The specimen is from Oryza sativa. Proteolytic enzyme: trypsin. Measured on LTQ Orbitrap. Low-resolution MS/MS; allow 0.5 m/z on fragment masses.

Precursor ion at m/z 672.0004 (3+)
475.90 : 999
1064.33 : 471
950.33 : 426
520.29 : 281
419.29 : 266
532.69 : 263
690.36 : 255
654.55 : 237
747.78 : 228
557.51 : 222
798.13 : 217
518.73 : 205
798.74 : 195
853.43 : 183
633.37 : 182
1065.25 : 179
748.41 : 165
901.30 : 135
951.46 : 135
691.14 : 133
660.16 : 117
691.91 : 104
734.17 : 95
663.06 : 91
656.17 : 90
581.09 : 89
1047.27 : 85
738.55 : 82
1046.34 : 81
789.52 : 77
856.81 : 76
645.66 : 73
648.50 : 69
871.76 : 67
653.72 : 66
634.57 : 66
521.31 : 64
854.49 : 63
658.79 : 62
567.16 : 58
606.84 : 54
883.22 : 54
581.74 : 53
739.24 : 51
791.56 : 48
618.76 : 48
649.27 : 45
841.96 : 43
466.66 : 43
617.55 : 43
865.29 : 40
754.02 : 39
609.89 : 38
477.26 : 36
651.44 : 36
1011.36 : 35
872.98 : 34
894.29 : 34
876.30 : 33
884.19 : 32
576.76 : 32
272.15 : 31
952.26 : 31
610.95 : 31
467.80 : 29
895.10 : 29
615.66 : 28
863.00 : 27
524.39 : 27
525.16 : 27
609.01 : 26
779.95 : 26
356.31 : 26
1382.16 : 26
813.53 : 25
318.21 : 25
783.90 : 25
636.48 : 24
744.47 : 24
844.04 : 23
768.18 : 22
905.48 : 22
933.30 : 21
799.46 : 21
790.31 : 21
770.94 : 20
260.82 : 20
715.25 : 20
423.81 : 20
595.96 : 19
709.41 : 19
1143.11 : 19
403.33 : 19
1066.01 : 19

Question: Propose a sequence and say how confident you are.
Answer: ELTHAWYYPYGITFPR
Match probability: 99%
Not ruled out: none in contention

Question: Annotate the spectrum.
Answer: 272.15 is y2 | 419.29 is y3 | 520.29 is y4 | 633.37 is y5 | 690.36 is y6 | 853.43 is y7 | 950.33 is y8 | 475.90 is y8++ | 557.51 is y9++ | 901.30 is b7 | 1064.33 is b8 | 532.69 is b8++ | 581.09 is b9++ | 663.06 is b10++ | 747.78 is b12++ | 798.13 is b13++ | 521.31 is y4 isotope | 854.49 is y7 isotope | 951.46 is y8 isotope | 1065.25 is b8 isotope

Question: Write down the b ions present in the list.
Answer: b7, b8, b9, b10, b12 and b13.

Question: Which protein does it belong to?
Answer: Os09g0567800 protein (Os09g0567800, Q0IZI6), residues 93 to 108 (not unique: other genes encoding it, 2).